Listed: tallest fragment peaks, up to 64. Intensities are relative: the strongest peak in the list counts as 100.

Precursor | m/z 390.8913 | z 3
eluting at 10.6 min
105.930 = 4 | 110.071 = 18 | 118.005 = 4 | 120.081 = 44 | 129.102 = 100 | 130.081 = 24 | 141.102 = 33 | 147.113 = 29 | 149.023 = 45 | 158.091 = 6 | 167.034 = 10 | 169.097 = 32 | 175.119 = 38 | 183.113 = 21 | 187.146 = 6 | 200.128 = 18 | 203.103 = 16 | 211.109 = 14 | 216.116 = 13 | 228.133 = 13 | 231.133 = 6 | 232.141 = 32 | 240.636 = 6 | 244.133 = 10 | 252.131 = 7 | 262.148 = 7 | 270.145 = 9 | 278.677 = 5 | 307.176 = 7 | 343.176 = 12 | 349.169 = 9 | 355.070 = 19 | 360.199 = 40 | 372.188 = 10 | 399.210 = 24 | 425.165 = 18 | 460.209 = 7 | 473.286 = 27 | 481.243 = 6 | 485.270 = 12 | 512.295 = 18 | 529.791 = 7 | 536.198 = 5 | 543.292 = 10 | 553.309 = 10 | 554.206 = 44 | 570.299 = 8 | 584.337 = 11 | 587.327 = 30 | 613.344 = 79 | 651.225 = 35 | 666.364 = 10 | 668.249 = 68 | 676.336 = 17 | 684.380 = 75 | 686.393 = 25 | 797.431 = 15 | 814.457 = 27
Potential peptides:
1. LDKQVNLQGR	confident
PTMs: none
Chemical formula: C49H87N17O16
Calculated mass: 1169.6517 Da
Precursor error: +0.3 ppm
Explained intensity: 26%
Bonds covered: 7 of 9
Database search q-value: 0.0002
Neutral mass: 1169.652 Da
Order not shown by the fragments: L1-K3
Interpreted peaks: 158.091 is y1-NH3 | 175.119 is y1 | 211.109 is b2-H2O | 232.141 is y2 | 343.176 is y3-NH3 | 360.199 is y3 | 372.188 is int DKQ | 399.210 is y7-NH3(2+) | 473.286 is y4 | 485.270 is b4 | 570.299 is y5-NH3 | 584.337 is b5 | 587.327 is y5 | 686.393 is y6 | 797.431 is y7-NH3 | 814.457 is y7

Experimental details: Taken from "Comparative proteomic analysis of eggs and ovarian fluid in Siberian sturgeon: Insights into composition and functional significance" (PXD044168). Species: Acipenser baerii. The enzyme used for digestion was trypsin. Instrument | Orbitrap Exploris 480.